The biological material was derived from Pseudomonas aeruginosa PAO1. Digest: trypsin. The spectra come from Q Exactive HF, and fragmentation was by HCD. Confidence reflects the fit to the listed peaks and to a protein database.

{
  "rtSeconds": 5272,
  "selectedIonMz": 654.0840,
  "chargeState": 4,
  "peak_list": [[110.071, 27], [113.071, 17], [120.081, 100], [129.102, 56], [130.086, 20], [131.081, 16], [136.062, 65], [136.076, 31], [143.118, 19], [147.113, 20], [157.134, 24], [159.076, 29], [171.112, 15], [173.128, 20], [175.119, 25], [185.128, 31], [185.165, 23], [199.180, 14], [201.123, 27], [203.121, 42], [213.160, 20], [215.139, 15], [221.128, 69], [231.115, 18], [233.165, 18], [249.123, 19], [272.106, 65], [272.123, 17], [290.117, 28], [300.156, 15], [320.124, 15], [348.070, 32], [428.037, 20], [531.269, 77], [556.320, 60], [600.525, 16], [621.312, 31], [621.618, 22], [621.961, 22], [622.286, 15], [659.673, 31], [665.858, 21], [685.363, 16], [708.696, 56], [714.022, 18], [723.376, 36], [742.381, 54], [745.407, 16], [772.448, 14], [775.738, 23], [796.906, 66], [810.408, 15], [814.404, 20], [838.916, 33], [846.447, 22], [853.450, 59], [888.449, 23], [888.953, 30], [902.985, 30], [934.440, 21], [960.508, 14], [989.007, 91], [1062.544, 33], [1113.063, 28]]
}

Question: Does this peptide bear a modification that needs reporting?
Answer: None to report.

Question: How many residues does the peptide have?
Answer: Residue count: 24.

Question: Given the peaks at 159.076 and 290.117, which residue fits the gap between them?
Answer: Difference 131.041, in line with methionine (M) (residue mass 131.040).

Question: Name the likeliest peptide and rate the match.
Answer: GTMVTFGDVLFDLDKSDLKPGAMR (almost certain, 99%)

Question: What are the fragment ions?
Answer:
m/z 175.119: y1 +R
m/z 531.269: y5
m/z 772.448: y7 +LK
m/z 665.858: y12++
m/z 723.376: y13++ +D
m/z 796.906: y14++ +F
m/z 853.450: y15++ +L
m/z 902.985: y16++ +V
m/z 989.007: y18++ +GD
m/z 659.673: y18+++
m/z 1062.544: y19++ +F
m/z 708.696: y19+++
m/z 1113.063: y20++ +T
m/z 742.381: y20+++
m/z 159.076: b2 +GT
m/z 290.117: b3 +M
m/z 272.106: b3-H2O
m/z 131.081: a2
m/z 173.128: internal VT-CO
m/z 185.165: internal VL-CO
m/z 201.123: internal VT
m/z 203.121: internal MV-CO
m/z 213.160: internal VL
m/z 221.128: internal TF-CO
m/z 231.115: internal MV
m/z 249.123: internal TF
m/z 272.123: internal GDV
m/z 320.124: internal FGD
m/z 120.081: imm. F